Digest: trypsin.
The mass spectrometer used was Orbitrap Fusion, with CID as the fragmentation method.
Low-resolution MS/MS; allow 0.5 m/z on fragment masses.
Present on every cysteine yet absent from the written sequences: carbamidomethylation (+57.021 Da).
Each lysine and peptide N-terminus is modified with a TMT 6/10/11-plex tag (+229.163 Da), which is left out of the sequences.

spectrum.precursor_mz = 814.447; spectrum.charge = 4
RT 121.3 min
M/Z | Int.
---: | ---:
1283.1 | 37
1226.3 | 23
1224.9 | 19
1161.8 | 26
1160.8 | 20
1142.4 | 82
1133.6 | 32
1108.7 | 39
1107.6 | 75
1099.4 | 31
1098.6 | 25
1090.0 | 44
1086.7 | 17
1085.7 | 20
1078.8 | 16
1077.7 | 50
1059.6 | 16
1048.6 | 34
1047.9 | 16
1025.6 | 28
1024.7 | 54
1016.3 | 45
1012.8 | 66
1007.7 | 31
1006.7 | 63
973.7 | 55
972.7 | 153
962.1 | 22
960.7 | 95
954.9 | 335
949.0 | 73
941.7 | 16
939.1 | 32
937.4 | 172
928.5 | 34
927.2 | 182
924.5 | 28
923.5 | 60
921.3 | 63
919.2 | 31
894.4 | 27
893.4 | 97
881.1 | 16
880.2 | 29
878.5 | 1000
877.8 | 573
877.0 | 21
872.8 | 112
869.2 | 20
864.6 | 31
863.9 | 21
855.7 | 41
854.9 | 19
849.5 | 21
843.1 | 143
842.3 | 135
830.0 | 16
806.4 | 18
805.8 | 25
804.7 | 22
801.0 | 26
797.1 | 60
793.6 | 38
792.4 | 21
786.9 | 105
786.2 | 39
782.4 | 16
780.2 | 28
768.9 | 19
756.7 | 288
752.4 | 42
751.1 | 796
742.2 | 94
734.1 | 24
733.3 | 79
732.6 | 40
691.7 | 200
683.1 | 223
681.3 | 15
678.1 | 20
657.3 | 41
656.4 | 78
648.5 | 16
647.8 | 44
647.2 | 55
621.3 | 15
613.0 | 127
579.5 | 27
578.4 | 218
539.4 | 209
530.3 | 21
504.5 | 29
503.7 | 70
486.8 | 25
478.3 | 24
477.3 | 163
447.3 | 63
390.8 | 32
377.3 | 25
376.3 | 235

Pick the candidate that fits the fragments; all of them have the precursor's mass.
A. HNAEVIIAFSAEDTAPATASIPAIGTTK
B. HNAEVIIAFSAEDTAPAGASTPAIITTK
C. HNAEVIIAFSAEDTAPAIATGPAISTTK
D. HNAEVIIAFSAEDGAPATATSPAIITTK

D: HNAEVIIAFSAEDGAPATATSPAIITTK. A count of matched b and y ions gives 24 for A, 32 for B, 25 for C and 38 for D.

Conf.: almost certain, 99%
Fragment annotation: 376.3: y1, 377.3: y1 13C, 477.3: y2, 478.3: y2 13C, 539.4: b8 2+, 578.4: y3, 579.5: y3 13C, 613.0: b9 2+, 751.1: y13 2+, 756.7: b12 2+, 786.9: y14 2+, 804.7: y5, 842.3: b14 2+, 872.8: y16 2+, 877.8: b15 2+, 893.4: b6, 894.4: b6 13C, 937.4: y17 2+, 962.1: b17 2+, 972.7: y7, 973.7: y7 13C, 1006.7: b7, 1007.7: b7 13C, 1077.7: b8, 1078.8: b8 13C, 1098.6: b20 2+, 1142.4: b21 2+, 1160.8: y9, 1226.3: b23 2+